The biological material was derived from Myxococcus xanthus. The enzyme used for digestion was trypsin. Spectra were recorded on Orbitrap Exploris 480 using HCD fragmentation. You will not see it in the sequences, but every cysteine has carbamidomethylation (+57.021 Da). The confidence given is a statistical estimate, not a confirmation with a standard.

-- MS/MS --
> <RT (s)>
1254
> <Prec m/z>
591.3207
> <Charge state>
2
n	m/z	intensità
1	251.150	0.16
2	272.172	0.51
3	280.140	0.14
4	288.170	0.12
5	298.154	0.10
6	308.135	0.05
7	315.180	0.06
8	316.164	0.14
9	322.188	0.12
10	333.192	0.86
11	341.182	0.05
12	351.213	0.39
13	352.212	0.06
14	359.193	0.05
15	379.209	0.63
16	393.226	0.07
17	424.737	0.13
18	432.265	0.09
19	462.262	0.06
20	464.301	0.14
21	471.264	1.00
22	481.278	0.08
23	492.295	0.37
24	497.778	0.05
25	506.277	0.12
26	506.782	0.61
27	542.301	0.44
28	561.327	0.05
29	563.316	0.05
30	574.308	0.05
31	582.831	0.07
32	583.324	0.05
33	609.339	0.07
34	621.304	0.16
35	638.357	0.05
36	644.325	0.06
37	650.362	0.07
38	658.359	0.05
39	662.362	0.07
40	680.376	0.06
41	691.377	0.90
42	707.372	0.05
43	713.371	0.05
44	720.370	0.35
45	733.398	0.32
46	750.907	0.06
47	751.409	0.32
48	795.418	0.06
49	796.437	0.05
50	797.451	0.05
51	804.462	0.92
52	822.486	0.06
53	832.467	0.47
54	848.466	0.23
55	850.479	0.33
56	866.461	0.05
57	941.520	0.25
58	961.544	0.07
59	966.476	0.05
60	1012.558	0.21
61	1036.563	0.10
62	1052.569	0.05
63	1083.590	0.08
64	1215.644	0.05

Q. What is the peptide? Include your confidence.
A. GYIKVDSMLR
Probability correct: 99%
Competing matches: none in contention

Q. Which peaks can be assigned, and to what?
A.
mz,ion
272.172,b5-18^2
316.164,b3-18
424.737,y7^2
481.278,y8^2
506.277,y4
621.304,y5
658.359,b6-18
720.370,y6
848.466,y7
961.544,y8

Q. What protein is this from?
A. Dihydrolipoyl dehydrogenase (BHS09_20770, A0AAE6G222), residues 291 to 300; it is shared, with other genes numbering 1.

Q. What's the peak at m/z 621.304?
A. The ion y5 gives the peak at m/z 621.304; it corresponds to the last 5 residues (DSMLR), charge 1+.